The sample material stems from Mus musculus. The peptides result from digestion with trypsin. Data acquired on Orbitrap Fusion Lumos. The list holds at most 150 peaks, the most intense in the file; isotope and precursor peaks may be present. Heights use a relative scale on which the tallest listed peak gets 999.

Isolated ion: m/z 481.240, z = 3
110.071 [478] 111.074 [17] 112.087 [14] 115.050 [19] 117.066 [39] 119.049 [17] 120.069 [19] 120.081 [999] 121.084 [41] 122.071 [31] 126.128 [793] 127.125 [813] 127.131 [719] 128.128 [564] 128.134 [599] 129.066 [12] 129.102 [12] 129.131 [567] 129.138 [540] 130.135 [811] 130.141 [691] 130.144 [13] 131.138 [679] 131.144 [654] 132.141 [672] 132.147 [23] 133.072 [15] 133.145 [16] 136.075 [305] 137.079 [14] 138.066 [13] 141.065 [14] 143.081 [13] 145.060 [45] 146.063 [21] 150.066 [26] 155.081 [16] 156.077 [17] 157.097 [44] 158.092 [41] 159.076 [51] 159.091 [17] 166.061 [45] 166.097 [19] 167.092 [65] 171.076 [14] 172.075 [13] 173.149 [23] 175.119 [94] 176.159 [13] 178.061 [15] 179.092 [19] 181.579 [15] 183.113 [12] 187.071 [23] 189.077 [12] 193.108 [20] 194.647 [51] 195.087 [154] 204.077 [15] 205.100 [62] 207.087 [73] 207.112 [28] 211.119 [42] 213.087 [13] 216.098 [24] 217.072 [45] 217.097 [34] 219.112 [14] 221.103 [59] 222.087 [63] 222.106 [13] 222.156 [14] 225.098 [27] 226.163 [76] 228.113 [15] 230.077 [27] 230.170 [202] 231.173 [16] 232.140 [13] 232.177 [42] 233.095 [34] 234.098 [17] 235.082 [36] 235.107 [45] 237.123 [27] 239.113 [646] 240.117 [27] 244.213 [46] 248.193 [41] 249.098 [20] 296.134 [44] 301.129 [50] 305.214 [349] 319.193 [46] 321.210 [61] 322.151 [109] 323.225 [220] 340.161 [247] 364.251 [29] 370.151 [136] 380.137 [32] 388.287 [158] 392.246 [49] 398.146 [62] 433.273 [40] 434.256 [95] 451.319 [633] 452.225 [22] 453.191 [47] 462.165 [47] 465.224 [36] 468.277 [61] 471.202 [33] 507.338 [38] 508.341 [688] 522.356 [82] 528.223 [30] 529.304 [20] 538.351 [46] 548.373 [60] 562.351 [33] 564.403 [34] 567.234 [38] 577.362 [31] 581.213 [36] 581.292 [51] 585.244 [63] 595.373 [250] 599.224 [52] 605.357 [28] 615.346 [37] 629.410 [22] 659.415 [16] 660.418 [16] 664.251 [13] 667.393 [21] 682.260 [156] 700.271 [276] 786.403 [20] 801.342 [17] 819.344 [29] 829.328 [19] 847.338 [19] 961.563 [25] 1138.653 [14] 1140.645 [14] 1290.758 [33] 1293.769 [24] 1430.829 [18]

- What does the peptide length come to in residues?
  It contains 11 residues.

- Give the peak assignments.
  110.071 is Imm-H | 111.074 is Imm-H 13C | 115.050 is int GG | 117.066 is int SG-28 | 120.081 is Imm-F | 121.084 is Imm-F 13C | 126.128 is reporter ion | 127.125 is reporter ion | 127.131 is reporter ion | 128.128 is reporter ion | 128.134 is reporter ion | 129.131 is reporter ion | 129.138 is reporter ion | 130.135 is reporter ion | 130.141 is reporter ion | 130.144 is reporter ion | 131.138 is reporter ion | 131.144 is reporter ion | 132.141 is reporter ion | 132.147 is reporter ion | 133.145 is reporter ion | 145.060 is int SG | 205.100 is int TM-28 | 207.112 is int FS-28 | 211.119 is a2 | 217.097 is int FS-18 | 221.103 is b2-18 | 222.106 is b2-18 13C | 226.163 is y1(2+) | 230.077 is int GGD | 233.095 is int TM | 235.107 is int FS | 239.113 is b2 | 240.117 is b2 13C | 305.214 is tag ion | 322.151 is b3-18 | 340.161 is b3 | 451.319 is y1 | 453.191 is b4-18 | 471.202 is b4 | 508.341 is y2 | 528.223 is b5 | 567.234 is b6-18 | 577.362 is y3-18 | 585.244 is b6 | 595.373 is y3 | 682.260 is b7-18 | 700.271 is b7 | 819.344 is a8 | 829.328 is b8-18 | 847.338 is b8

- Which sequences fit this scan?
  THTMGGDFSGK[+304.2071] 99%

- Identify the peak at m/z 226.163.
  m/z 226.163 represents y1(2+), namely the last residue (K), charge 2+.

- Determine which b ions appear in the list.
  b2, b3, b4, b5, b6, b7 and b8.

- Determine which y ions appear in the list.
  y1, y2 and y3.